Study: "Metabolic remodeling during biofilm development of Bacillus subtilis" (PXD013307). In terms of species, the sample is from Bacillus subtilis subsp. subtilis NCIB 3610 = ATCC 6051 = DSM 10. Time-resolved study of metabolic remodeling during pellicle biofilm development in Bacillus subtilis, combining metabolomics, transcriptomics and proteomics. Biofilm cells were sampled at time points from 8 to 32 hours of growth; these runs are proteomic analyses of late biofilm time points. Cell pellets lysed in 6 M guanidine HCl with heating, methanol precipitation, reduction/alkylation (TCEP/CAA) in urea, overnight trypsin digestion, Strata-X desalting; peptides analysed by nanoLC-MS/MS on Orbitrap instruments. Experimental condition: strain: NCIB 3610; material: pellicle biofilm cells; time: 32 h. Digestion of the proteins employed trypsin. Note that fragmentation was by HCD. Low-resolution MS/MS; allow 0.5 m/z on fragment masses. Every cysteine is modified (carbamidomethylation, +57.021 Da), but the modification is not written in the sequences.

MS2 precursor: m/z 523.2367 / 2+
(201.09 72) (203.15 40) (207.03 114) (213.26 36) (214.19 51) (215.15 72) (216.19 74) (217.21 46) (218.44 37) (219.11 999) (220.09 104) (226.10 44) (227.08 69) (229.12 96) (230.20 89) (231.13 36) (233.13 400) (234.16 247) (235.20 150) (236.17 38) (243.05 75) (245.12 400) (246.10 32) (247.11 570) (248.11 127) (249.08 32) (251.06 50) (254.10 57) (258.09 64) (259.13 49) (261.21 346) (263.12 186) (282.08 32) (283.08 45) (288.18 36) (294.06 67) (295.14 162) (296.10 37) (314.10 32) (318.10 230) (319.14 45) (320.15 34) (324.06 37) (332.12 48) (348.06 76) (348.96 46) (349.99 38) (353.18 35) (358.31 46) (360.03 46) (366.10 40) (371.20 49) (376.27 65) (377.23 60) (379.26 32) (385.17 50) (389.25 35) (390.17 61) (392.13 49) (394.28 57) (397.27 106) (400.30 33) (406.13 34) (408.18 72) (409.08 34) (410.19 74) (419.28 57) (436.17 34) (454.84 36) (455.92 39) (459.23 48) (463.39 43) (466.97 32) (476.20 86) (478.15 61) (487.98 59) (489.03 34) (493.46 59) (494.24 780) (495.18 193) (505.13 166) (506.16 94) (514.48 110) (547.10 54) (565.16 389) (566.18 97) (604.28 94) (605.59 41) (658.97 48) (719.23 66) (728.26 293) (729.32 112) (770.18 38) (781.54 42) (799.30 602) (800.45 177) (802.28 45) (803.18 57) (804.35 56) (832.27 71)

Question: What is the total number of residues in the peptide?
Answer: Residue count: 9.

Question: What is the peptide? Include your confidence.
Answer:
* DMAYAPYSK 99%

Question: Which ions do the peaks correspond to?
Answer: y3+ (397.27), y4+ (494.24), y5+ (565.16), y6+ (728.26), y7+ (799.30), b2+ (247.11), b3+ (318.10), y4-H2O+ (476.20), b2-H2O+ (229.12), a2+ (219.11), precursor-H2O++ (514.48), y4+ iso1 (495.18), y5+ iso1 (566.18), y6+ iso1 (729.32), y7+ iso1 (800.45)

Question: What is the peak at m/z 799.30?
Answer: Ion y7+ is the peak at m/z 799.30: the last 7 residues (AYAPYSK), charge 1+.

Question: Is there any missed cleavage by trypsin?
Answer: No missed cleavages.